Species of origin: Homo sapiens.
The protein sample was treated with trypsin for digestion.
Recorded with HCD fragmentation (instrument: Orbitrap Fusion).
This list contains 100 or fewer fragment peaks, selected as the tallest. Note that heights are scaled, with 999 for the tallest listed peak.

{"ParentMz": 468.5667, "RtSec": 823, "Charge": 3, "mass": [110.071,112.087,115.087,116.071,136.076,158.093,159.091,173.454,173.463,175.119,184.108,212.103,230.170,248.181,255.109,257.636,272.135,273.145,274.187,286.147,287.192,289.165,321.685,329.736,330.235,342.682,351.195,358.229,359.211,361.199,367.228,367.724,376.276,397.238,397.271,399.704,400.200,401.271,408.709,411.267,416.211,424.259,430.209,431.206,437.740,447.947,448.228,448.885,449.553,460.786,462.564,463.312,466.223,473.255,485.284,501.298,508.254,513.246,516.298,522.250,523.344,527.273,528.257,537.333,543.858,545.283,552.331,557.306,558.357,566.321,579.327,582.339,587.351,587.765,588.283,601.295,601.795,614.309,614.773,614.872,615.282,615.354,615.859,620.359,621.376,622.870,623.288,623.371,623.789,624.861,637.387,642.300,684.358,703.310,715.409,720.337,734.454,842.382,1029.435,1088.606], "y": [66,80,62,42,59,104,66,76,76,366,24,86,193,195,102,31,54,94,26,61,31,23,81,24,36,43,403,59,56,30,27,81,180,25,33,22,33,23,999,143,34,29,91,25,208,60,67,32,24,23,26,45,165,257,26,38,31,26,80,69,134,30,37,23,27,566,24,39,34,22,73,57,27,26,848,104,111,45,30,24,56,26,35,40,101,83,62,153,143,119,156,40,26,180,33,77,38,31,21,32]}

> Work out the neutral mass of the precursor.
The expression (m/z − 1.00728) × 3 evaluates to 1402.678 Da.

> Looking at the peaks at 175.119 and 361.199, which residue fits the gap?
A gap of 186.080 fits tryptophan (W), residue mass 186.079.

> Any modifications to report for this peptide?
Yes, namely a TMT 6/10/11-plex tag on the N-terminus.

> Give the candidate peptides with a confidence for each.
(tmt)-GADDDRPSWR
Probability correct: 0.99

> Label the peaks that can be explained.
- immonium R-NH3, 112.087
- y1-NH3+, 158.093
- immonium W, 159.091
- y1+, 175.119
- intact tag, 230.170
- int DR, 272.135
- y4++, 273.145
- b1+, 287.192
- a2+, 330.235
- y5-NH3++, 342.682
- y5++, 351.195
- b2+, 358.229
- y2+, 361.199
- y6-H2O++, 399.704
- y6-NH3++, 400.200
- y6++, 408.709
- b6++, 430.209
- y3-NH3+, 431.206
- y3+, 448.228
- precursor-H2O+++, 462.564
- y7++, 466.223
- b3+, 473.255
- b8-H2O++, 513.246
- b8++, 522.250
- y4-H2O+, 527.273
- y4-NH3+, 528.257
- y4+, 545.283
- b4+, 588.283
- y5-NH3+, 684.358
- b5+, 703.310
- b6-NH3+, 842.382
- y8-NH3+, 1029.435

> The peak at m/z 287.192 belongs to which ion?
At m/z 287.192: b1+, corresponding to the first residue (G), charge 1+.

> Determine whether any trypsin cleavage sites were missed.
Count: 0.